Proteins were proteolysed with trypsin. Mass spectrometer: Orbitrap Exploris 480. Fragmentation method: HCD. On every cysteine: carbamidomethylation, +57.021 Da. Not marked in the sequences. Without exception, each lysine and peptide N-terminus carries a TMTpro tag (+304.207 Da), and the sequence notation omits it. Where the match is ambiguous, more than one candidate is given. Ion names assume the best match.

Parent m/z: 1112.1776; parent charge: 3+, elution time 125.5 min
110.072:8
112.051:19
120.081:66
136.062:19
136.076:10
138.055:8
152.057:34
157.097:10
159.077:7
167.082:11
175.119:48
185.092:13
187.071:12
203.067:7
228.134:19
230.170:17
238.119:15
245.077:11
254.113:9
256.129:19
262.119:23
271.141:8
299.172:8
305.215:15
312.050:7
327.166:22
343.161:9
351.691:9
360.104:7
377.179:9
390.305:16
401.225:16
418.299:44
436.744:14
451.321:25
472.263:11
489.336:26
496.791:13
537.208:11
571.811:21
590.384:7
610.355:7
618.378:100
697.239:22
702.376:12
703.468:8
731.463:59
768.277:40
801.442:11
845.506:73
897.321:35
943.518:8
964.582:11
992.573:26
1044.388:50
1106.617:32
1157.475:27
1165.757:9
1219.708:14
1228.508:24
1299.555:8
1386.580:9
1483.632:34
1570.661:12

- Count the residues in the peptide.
  Residues: 27.

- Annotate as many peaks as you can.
  y1 at 175.12, y3 at 377.18, y4 at 537.21, y5 at 697.24, y6 at 768.28, y7 at 897.32, y8 at 1044.39, y9 at 1157.48, y10 at 1228.51, y11 at 1299.56, y12 at 1386.58, y13 at 1483.63, y14 at 1570.66, b1 at 418.30, b2 at 489.34, b3 at 618.38, b4 at 731.46, b5 at 845.51, b6 at 992.57, b7 at 1106.62, b8 at 1219.71, a1 at 390.31, a3 at 590.38, a4 at 703.47, a6 at 964.58, int(SP-CO) at 157.10, int(SA) at 159.08, int(SP-H2O) at 167.08, int(SP) at 185.09, int(DA) at 187.07, int(DS) at 203.07, int(IN) at 228.13, int(PSA-H2O) at 238.12, int(DE) at 245.08, int(PSA) at 256.13, int(NF) at 262.12, int(PSAA) at 327.17, int(NID) at 343.16, int(DED) at 360.10, imm F at 120.08, cleaved tag at 305.22

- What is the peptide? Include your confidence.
  IAEINFNIDADEDSPSAALFEACCSDR
Reliability: high

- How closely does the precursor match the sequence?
  We calculate m/z 1112.1770, so the error is +0.6 ppm.